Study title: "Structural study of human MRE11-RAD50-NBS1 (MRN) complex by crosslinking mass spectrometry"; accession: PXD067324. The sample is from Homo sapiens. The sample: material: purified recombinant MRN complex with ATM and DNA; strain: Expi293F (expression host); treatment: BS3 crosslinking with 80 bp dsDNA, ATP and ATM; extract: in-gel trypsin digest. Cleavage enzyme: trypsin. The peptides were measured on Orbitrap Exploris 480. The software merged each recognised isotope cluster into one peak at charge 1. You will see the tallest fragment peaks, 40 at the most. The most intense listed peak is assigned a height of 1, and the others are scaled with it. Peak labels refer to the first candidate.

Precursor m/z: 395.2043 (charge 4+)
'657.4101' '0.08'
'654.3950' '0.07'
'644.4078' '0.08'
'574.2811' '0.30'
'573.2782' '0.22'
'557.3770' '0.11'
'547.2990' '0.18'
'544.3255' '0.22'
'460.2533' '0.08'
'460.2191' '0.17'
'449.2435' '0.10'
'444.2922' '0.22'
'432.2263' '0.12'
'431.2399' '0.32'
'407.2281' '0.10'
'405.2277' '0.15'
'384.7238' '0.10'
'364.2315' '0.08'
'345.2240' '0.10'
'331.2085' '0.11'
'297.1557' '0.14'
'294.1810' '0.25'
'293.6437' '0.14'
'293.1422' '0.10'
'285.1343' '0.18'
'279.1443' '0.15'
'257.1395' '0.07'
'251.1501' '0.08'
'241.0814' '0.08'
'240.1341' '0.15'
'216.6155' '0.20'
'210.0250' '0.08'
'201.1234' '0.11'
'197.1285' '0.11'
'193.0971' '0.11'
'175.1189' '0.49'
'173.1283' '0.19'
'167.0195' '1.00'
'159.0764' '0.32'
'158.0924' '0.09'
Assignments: 294.1810 -> y2, 431.2399 -> y3, 544.3255 -> y4, 657.4101 -> y5, 574.2811 -> b9^2, 384.7238 -> y6-H2O^2, 449.2435 -> y7-H2O^2, 240.1341 -> b2-NH3, 297.1557 -> b3-NH3, 460.2191 -> b4-NH3, 364.2315 -> IIH internal
Hits: {"QKGYE(cam)EEIIHFK": 0.10, "QKGYEE(cam)EIIHFK": 0.10, "QKGYEEE(cam)IIHFK": 0.10, "another sequence or form": 0.70}
Same sequence; the site is what is uncertain.